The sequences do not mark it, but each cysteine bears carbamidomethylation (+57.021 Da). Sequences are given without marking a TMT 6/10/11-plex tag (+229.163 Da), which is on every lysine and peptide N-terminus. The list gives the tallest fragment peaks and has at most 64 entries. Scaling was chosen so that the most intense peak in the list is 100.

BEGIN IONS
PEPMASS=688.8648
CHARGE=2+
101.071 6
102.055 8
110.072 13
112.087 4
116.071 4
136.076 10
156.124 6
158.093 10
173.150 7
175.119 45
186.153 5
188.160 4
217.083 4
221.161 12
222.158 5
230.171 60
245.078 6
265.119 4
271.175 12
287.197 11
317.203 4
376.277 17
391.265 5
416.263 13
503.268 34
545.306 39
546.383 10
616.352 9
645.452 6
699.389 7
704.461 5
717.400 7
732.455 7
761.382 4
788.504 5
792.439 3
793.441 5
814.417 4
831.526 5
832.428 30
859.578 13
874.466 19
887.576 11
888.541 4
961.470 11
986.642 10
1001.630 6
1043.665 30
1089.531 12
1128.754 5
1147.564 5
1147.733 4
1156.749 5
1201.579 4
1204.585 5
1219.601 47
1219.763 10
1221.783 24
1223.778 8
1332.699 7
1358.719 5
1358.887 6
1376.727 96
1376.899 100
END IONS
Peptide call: GTDLTDEQIR
Match probability: 99%
Alternatives: nothing close
Formula: C54[13C]4H98N15[15N]O22
Precursor error: +0.3 ppm
Matched intensity: 48%
Ions assigned:
ion	m/z
imm Q	101.071
imm E	102.055
imm R-NH3	112.087
y1-NH3	158.093
y1	175.119
tag ion	230.171
y2-NH3	271.175
y3	416.263
b3	503.268
y4	545.306
b4	616.352
b5-H2O	699.389
b5	717.400
y6	761.382
b6-H2O	814.417
b6	832.428
y7	874.466
b7	961.470
b8	1089.531
p	1376.727

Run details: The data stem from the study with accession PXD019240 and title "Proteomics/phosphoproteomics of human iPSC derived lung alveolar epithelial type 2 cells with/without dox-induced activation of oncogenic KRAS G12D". Sample from Homo sapiens. Experimental condition: strain: iPSC line with NKX2-1 GFP and SFTPC tdTomato reporters; material: iPSC-derived alveolar epithelial type 2 cells; genotype: doxycycline-inducible KRAS G12D in AAVS1; extract: whole proteome; tmt mix: doxycycline vs vehicle. Digestion protease: trypsin. Acquisition was done on Q Exactive HF-X. Fragments with a clear isotope pattern were recalculated as singly charged ions.